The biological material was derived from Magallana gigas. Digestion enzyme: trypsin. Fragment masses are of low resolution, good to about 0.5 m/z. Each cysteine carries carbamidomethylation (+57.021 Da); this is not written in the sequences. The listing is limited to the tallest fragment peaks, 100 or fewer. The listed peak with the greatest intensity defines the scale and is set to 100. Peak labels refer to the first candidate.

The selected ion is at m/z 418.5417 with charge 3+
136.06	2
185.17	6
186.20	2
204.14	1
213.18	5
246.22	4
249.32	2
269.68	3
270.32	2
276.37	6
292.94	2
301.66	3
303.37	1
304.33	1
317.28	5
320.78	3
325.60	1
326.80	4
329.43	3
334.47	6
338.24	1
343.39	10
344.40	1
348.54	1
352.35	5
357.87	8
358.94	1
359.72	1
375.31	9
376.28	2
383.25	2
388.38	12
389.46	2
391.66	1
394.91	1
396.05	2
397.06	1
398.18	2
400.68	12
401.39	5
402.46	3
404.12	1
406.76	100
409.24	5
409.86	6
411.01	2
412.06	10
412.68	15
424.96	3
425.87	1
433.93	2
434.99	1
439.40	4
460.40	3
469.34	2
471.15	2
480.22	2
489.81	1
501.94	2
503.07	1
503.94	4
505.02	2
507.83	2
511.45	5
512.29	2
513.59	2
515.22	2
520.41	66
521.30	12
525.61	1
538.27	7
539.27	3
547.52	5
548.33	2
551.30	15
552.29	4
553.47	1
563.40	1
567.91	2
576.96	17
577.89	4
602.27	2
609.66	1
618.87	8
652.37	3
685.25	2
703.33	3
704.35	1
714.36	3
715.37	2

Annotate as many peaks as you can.
276.37: y5²⁺, 317.28: y3, 326.80: y6²⁺, 343.39: b6-H2O²⁺, 388.38: y4, 389.46: y4 iso1, 412.68: precursor-H2O³⁺, 551.30: y5, 552.29: y5 iso1, 602.27: b5, 652.37: y6, 703.33: b6, 704.35: b6 iso1

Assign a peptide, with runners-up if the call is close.
QRDDSTYALGK
Confidence: near certain, 99%
Competing matches: nothing close

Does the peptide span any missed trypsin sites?
1, namely after R2.

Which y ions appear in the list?
y3, y4, y5 and y6.

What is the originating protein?
Lymphocyte cytosolic protein 2 (CGI_10020698, K1RKB8), residues 644 to 654; number of other genes with the same peptide: 6.